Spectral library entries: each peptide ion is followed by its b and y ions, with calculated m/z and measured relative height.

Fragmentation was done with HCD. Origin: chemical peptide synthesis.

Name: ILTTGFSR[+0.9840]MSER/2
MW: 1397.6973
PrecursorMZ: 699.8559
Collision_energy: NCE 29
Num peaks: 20
175.1190 4 y1
227.1754 58 b2
304.1616 4 y2
328.2231 15 b3
391.1936 11 y3
429.2708 1 b4
485.7242 1 y8^2
486.2922 2 b5
522.2341 21 y4
536.2480 8 y9^2
586.7719 13 y10^2
612.8001 5 b11^2
643.3139 4 y11^2
679.3192 9 y5
766.3512 35 y6
913.4196 25 y7
970.4411 62 y8
1071.4888 53 y9
1172.5365 100 y10
1285.6205 9 y11

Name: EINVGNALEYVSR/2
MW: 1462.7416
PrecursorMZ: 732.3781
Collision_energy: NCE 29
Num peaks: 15
175.1190 1 y1
243.1339 2 b2
262.1510 8 y2
357.1768 22 b3
361.2194 5 y3
456.2453 8 b4
513.2667 1 b5
524.2827 11 y4
653.3253 13 y5
698.3468 3 b7
766.4094 20 y6
837.4465 15 y7
951.4894 16 y8
1008.5109 100 y9
1107.5793 54 y10

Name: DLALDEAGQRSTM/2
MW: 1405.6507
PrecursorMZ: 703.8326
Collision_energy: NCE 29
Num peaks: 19
150.0583 7 y1
229.1183 81 b2
251.1060 9 y2
300.1554 100 b3
413.2395 11 b4
494.2391 12 y4
528.2664 3 b5
554.2586 7 y10^2
622.2977 7 y5
657.3090 7 b6
679.3192 50 y6
728.3461 7 b7
750.3563 43 y7
879.3989 35 y8
994.4258 97 y9
1069.5272 9 b10
1107.5099 44 y10
1156.5593 3 b11
1178.5470 25 y11

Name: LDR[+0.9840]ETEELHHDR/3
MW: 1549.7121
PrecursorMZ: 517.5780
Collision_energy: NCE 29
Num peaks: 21
175.1190 16 y1
229.1183 34 b2
282.6355 8 y4^2
290.1459 8 y2
339.1775 12 y5^2
386.2034 2 b3
403.6988 6 y6^2
427.2048 32 y3
468.2201 16 y7^2
518.7440 63 y8^2
564.2637 25 y4
583.2653 100 y9^2
631.2940 3 b10^2
661.8078 15 y10^2
677.3478 10 y5
719.3213 26 y11^2
745.3363 2 b6
806.3904 7 y6
935.4330 4 y7
1036.4806 8 y8
1165.5232 3 y9

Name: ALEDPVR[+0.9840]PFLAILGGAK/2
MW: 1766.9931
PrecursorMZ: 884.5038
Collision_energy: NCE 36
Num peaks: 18
147.1128 6 y1
185.1284 26 b2
218.1499 1 y2
275.1714 6 y3
314.1711 1 b3
332.1928 17 y4
429.1980 8 b4
445.2769 22 y5
493.8053 8 y10^2
526.2507 7 b5
558.3610 11 y6
625.3192 6 b6
629.3981 16 y7
742.4822 10 y8
889.5505 6 y9
986.6033 100 y10
1143.6885 2 y11
1339.8097 3 y13

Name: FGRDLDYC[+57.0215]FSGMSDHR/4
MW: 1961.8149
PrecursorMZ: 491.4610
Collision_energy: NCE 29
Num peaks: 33
156.5926 3 y2^2
175.1190 12 y1
205.0972 1 b2
214.1060 1 y3^2
238.6162 6 b4^2
257.6221 8 y4^2
295.1583 2 b5^2
312.1779 76 y2
312.8046 2 y8^3
323.1423 9 y5^2
351.6530 26 y6^2
352.6718 27 b6^2
361.1983 2 b3
366.1481 6 y9^3
395.1690 56 y7^2
420.5026 6 y10^3
427.2048 9 y3
434.2034 11 b7^2
468.7032 59 y8^2
476.2252 12 b4
514.2368 56 y4
548.7186 42 y9^2
589.3093 11 b5
605.9228 4 y15^3
630.2502 9 y10^2
645.2773 15 y5
687.7637 2 y11^2
702.2988 50 y6
704.3362 100 b6
789.3308 61 y7
867.3995 40 b7
936.3992 19 y8
1027.4302 10 b8

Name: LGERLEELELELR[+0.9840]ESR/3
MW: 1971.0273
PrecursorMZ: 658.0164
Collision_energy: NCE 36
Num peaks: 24
171.1128 3 b2
175.1190 14 y1
262.1510 36 y2
331.1850 3 y5^2
349.6952 3 b6^2
391.1936 41 y3
414.2165 9 b7^2
452.2484 1 y7^2
456.2565 7 b4
470.7585 7 b8^2
535.2798 11 b9^2
548.2787 26 y4
569.3406 4 b5
591.8219 2 b10^2
661.3628 35 y5
698.3832 22 b6
790.4053 30 y6
827.4258 100 b7
903.4894 19 y7
940.5098 42 b8
1032.5320 5 y8
1069.5524 98 b9
1182.6365 11 b10
1311.6791 15 b11

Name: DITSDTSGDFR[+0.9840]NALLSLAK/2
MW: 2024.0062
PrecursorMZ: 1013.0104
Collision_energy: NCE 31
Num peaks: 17
147.1128 63 y1
218.1499 84 y2
229.1183 48 b2
331.2340 18 y3
418.2660 100 y4
531.3501 14 y5
691.2969 20 b13^2
715.4713 16 y7
747.4016 66 y14^2
829.5142 19 y8
898.9549 56 y17^2
955.4969 56 y18^2
1133.6677 46 y10
1305.7162 19 y12
1381.5867 19 b13
1494.6707 45 b14
1607.7548 23 b15

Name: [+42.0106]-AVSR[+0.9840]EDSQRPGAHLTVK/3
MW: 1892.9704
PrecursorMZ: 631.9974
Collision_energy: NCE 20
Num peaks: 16
147.1128 4 y1
213.1234 31 b2
300.1554 21 b3
457.2405 3 b4
489.7958 9 y9^2
536.7545 6 b9^2
553.8251 3 y10^2
586.2831 2 b5
597.3411 13 y11^2
613.7916 3 b11^2
654.8546 31 y12^2
719.3759 72 y13^2
797.9185 30 y14^2
822.4832 10 y8
841.4344 100 y15^2
890.9686 8 y16^2

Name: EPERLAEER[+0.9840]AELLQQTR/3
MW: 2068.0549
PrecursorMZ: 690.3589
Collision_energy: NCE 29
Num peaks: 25
175.1190 8 y1
276.1666 15 y2
323.1876 8 y5^2
379.7296 6 y6^2
404.2252 29 y3
444.2509 2 y7^2
479.7694 2 y8^2
512.2463 2 b4
532.2838 90 y4
556.2725 2 b9^2
591.7911 6 b10^2
625.3304 1 b5
645.3679 100 y5
656.3124 10 b11^2
696.3675 8 b6
712.8544 2 b12^2
758.4519 68 y6
825.4101 10 b7
887.4945 63 y7
954.4527 12 b8
958.5316 58 y8
1111.5378 6 b9
1182.5750 2 b10
1311.6176 4 b11
1424.7017 2 b12

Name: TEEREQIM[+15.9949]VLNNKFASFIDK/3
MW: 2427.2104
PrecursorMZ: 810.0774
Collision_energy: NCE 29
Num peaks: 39
147.1128 49 y1
231.0975 13 b2
262.1397 100 y2
375.2238 24 y3
387.1748 12 b6^2
443.7169 29 b7^2
478.2660 7 y8^2
516.2413 11 b4
517.2346 88 b8^2
522.2922 18 y4
535.2875 18 y9^2
566.7688 27 b9^2
592.3090 15 y10^2
609.3243 31 y5
623.3108 7 b10^2
645.2839 7 b5
648.8510 24 y11^2
680.3614 40 y6
771.9029 5 y13^2
773.3424 38 b6
801.4012 5 b13^2
827.4298 95 y7
828.4449 37 y14^2
874.9354 12 b14^2
886.4265 56 b7
910.4540 7 b15^2
953.9700 16 b16^2
955.5247 25 y8
1027.5043 11 b17^2
1033.4619 38 b8
1069.5676 44 y9
1084.0463 5 b18^2
1132.5303 53 b9
1141.5597 36 b19^2
1183.6106 68 y10
1245.6144 34 b10
1296.6947 27 y11
1359.6573 6 b11
1473.7002 7 b12

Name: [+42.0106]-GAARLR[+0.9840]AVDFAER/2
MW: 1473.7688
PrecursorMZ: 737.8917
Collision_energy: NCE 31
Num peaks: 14
171.0764 3 b2
175.1190 37 y1
242.1135 4 b3
398.2146 4 b4
522.2671 100 y4
637.2940 7 y5
736.3624 8 y6
807.3995 20 y7
838.4894 8 b8
953.5163 64 b9
964.4847 3 y8
1100.5847 4 b10
1171.6218 6 b11
1300.6644 11 b12

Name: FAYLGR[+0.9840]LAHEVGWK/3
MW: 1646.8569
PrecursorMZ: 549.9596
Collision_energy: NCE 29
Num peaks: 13
147.1128 13 y1
219.1128 87 b2
382.1761 30 b3
390.2136 15 y3
470.2560 12 y8^2
577.3093 83 y10^2
618.3246 13 y5
633.8513 76 y11^2
715.3830 100 y12^2
750.9016 29 y13^2
755.3835 26 y6
826.4206 44 y7
939.5047 41 y8

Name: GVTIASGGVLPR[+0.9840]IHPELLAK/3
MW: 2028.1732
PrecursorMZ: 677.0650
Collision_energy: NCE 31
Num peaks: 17
147.1128 17 y1
157.0972 20 b2
218.1499 22 y2
258.1448 85 b3
331.2340 6 y3
371.2289 12 b4
444.3181 6 y4
587.8508 100 y10^2
644.3928 34 y11^2
670.4134 47 y6
750.9485 11 y14^2
794.4645 26 y15^2
807.4723 37 y7
829.9830 29 y16^2
920.5564 28 y8
1174.6942 78 y10
1287.7783 5 y11